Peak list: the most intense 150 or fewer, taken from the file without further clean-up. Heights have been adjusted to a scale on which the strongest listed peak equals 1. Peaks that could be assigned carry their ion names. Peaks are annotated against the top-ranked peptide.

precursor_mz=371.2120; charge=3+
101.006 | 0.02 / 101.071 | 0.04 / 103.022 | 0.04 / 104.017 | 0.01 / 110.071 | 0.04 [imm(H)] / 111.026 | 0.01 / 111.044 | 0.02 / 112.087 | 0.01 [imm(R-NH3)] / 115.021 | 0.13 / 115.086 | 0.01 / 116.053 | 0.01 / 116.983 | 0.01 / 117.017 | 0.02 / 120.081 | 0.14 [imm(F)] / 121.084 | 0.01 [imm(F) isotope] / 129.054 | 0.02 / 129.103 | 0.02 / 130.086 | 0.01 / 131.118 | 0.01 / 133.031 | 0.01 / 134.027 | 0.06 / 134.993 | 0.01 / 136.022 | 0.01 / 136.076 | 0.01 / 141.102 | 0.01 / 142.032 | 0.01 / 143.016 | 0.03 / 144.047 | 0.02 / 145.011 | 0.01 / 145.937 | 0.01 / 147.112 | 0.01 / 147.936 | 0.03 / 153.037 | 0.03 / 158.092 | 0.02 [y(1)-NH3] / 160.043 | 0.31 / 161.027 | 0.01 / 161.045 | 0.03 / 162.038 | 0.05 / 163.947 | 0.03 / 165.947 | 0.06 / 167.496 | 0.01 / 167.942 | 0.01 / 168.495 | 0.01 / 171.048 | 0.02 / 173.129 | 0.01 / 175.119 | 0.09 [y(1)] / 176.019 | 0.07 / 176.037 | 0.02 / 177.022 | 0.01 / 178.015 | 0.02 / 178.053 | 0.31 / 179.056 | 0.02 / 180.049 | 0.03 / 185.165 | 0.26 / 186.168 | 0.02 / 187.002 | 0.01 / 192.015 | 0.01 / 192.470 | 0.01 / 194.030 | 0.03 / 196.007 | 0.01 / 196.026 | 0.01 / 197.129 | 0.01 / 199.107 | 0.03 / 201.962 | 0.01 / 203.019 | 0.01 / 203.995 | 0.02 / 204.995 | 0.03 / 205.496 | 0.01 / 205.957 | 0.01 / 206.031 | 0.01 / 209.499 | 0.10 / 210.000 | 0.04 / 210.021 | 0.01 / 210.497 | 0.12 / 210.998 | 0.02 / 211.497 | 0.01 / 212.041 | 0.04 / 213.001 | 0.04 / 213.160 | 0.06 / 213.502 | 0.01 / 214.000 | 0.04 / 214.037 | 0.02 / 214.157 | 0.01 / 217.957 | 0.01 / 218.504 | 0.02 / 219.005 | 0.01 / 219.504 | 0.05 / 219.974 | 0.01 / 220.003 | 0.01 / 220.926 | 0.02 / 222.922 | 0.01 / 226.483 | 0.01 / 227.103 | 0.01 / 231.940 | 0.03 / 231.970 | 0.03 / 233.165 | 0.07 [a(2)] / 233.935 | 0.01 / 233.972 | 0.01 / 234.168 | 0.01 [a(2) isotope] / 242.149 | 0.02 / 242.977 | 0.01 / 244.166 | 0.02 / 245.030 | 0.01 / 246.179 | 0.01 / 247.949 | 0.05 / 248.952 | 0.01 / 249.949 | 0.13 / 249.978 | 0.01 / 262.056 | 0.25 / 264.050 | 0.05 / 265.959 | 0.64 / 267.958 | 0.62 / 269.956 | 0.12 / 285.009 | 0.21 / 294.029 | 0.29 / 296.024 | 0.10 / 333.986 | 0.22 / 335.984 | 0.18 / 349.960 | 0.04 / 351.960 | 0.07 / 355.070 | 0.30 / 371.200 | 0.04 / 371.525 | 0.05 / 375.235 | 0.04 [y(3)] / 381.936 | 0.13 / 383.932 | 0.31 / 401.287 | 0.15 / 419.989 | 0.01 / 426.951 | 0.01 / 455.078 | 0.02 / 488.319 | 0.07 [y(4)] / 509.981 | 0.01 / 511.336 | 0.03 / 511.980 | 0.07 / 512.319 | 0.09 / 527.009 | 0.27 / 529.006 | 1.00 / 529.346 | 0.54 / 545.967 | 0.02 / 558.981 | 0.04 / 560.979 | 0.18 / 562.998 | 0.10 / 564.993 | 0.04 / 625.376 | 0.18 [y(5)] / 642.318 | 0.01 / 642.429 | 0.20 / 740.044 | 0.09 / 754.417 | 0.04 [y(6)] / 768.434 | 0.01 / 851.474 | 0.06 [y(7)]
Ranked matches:
- LFPEHLTVR [90%]
Mods: none | Elemental formula: C52H82N14O13 | Matched intensity: 7% | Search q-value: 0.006 | Neutral mass: 1110.614 Da

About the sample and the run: Digested with trypsin. Charge deconvolution was applied to those fragments whose charge was readable.